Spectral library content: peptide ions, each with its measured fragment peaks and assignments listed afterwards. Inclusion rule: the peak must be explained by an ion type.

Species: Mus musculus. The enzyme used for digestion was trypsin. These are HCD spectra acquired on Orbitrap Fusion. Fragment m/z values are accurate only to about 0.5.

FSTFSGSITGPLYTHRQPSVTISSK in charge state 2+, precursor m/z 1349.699
535.25; 10 (y5) / 818.56; 11 (y8) /
936.76; 10 (y17²⁺) / 1065.28; 9 (y20²⁺) /
1082.46; 11 (b11) / 1108.90; 13 (y21²⁺) /
1133.16; 18 (b21²⁺) / 1189.87; 21 (b22²⁺) /
1232.69; 100 (y23²⁺)
Estimated confidence: 0.99

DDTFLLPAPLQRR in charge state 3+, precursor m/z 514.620
120.24; 9 (immonium F) / 175.15; 14 (y1) /
203.08; 11 (a2) / 231.09; 23 (b2) /
314.21; 19 (y2-NH3 or b3-H2O) / 332.18; 12 (b3) /
335.42; 10 (y5²⁺) / 370.91; 7 (y6²⁺) /
419.30; 60 (y7²⁺) / 475.95; 72 (y8²⁺) /
479.26; 10 (b4) / 532.58; 100 (y9²⁺) /
592.35; 10 (b5) / 606.08; 72 (y10²⁺) /
656.63; 38 (y11²⁺) / 837.53; 9 (y7)
Estimated confidence: 0.99